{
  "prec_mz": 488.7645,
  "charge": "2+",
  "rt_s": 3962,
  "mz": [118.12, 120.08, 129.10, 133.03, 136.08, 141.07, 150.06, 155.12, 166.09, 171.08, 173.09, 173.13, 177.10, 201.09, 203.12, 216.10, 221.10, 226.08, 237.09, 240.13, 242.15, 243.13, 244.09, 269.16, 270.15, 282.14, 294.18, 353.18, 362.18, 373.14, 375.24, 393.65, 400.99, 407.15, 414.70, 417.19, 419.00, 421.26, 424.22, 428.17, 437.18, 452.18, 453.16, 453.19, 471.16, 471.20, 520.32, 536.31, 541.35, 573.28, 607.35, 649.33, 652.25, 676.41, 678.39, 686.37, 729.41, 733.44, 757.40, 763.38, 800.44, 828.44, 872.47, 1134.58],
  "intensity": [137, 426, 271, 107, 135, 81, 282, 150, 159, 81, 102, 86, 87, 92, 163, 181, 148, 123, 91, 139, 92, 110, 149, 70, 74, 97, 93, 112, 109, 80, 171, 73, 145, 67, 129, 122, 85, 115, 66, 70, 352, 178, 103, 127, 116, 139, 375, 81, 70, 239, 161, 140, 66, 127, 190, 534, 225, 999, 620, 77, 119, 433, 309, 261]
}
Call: NEGGVVVRF - confident
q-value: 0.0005 | Source protein: Transmembrane protein 200A (TMEM200A, Q86VY9) | Residues: 107-115 | Taxon: Homo sapiens | Order taken from the database: N1-E2, G4-V5, V7-R8
Annotation:
120.08	imm(F)
166.09	y1
216.10	a2
226.08	b2-H2O
244.09	b2
421.26	y3
520.32	y4
676.41	y6
733.44	y7

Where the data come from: This one is from Homo sapiens. Recorded for this sample: material: primary tumor tissue (sigmoid colon); clinical group: colon adenocarcinoma; extract: HLA class I peptides (W6/32 immunoprecipitation). The experiment did not involve protease digestion of the sample. These spectra were measured on Orbitrap Ascend.